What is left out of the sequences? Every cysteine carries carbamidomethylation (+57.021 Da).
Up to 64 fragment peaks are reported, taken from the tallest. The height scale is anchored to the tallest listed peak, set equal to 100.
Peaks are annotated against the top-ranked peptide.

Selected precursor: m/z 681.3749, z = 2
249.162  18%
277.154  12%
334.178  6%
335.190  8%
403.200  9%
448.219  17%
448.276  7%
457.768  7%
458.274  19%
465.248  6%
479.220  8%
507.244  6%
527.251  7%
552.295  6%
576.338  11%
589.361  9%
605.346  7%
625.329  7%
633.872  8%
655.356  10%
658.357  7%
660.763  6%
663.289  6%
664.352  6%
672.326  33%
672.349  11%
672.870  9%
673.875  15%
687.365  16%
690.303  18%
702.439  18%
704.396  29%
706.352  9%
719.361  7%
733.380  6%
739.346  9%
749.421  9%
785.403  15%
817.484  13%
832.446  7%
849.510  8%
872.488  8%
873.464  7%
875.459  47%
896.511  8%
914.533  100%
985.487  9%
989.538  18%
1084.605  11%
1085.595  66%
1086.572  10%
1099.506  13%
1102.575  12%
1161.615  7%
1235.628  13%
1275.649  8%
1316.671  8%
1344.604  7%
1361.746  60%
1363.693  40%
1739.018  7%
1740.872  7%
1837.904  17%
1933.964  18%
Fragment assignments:
914.53: y8
1085.60: y10
1361.75: precursor
704.40: y6
249.16: a2
448.22: b4
687.37: y6-NH3
817.48: y7
277.15: b2
576.34: y5
672.87: precursor-NH3 2+
896.51: y8-H2O
335.19: y3
658.36: b6
457.77: y8 2+
448.28: y4
334.18: b3
Proposed peptide: YLGNPIQQITSK (0.99)
Precursor error: +0.1 ppm; Cleavages seen: 8 of 11; Order taken from the database: Y1-L2, T10-K12

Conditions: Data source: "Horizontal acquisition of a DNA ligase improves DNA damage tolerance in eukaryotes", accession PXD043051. Material from Adineta vaga was analysed. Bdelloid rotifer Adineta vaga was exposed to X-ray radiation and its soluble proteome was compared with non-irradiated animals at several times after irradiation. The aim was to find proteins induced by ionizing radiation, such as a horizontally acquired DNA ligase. Sample details: material: whole animal soluble protein extract. Digestion was done with trypsin. These spectra were measured on timsTOF Pro.